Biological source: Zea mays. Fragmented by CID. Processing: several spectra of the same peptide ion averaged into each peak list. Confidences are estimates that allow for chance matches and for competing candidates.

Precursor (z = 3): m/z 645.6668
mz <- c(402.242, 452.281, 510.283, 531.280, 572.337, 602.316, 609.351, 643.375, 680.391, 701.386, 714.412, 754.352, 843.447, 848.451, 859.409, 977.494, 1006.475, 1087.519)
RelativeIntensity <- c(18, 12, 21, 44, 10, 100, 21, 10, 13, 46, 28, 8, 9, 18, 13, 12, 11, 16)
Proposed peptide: LDPAIVAYDEFVAEAVGR, 99%
Mods: none
Chemical formula: C88H135N21O28
Theoretical neutral mass: 1933.9785 Da
Share of listed intensity explained: 81%
Stretches of unproven order: L1-I5, A15-R18
Fragment ions:
402.242: y4
452.281: int PAIVA
510.283: b5
531.280: y5
602.316: y6
609.351: b6
680.391: b7
701.386: y7
843.447: b8
848.451: y8
977.494: y9
1087.519: b10